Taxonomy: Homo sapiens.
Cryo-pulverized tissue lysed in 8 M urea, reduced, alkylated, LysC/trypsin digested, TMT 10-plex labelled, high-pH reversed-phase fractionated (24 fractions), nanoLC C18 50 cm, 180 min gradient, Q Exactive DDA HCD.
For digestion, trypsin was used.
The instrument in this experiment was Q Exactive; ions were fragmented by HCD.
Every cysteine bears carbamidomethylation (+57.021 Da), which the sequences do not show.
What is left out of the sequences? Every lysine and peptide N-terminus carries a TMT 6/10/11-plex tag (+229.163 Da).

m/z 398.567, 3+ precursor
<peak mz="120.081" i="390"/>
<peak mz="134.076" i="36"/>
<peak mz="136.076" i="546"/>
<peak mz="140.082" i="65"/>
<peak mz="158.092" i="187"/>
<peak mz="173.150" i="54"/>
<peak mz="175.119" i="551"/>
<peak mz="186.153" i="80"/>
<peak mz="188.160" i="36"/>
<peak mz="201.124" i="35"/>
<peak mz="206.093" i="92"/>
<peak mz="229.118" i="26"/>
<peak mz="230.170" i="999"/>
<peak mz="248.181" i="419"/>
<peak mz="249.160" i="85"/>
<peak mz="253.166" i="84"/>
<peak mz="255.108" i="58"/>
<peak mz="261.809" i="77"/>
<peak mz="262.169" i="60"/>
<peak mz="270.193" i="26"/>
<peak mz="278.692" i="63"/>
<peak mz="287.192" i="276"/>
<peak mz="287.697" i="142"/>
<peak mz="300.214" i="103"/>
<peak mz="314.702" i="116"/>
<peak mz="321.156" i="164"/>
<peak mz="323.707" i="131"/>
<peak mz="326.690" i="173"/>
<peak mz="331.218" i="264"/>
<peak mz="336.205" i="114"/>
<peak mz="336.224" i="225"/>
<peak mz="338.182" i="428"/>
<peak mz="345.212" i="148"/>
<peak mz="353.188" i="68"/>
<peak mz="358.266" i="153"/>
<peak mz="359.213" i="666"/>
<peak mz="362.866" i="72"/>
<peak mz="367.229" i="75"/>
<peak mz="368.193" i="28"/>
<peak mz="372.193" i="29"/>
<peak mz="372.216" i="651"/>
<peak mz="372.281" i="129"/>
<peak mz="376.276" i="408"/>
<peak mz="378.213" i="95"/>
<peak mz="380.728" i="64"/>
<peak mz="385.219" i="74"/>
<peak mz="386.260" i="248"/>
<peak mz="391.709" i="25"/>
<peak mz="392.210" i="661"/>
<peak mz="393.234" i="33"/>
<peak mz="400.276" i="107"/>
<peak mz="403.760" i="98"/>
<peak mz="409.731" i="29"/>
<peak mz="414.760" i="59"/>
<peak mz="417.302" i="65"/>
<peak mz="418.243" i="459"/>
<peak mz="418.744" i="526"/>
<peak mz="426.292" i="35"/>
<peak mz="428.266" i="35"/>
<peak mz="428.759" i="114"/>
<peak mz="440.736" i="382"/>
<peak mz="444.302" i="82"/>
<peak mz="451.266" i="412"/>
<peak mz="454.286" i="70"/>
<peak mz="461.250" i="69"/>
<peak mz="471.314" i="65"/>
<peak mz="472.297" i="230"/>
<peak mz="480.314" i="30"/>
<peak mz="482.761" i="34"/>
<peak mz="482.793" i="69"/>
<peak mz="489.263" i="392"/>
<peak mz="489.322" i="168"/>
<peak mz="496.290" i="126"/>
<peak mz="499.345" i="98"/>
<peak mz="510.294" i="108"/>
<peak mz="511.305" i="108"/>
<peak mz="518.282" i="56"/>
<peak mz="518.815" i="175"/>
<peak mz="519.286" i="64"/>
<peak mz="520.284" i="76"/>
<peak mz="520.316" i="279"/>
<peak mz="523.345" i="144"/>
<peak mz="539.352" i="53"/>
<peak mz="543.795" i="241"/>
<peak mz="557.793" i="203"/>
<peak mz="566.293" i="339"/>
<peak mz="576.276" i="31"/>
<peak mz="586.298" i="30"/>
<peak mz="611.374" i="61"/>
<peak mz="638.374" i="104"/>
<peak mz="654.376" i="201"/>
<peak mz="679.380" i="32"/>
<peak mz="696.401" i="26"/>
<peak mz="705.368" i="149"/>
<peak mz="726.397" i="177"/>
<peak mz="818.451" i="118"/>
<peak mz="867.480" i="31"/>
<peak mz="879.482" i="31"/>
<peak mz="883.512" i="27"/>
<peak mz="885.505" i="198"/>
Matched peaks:
175.119	y1
338.182	y2
451.266	y3
566.293	y4
418.243	y6++
359.213	b1
472.297	b2
314.702	b3++
372.216	b4++
428.759	b5++
510.294	b6++
158.092	y1-NH3
321.156	y2-NH3
705.368	y5-NH3
353.188	y5-NH3++
818.451	y6-NH3
409.731	y6-NH3++
454.286	b2-H2O
611.374	b3-NH3
726.397	b4-NH3
331.218	a1
444.302	a2
385.219	int(LRD)
136.076	immonium Y
230.170	whole tag
Sequence: ELRDIYR (toss-up, 50%); alternatively ELRDLYR (toss-up, 50%)
The sequence fits with Ile and with Leu.
Observed mass: 1192.679 Da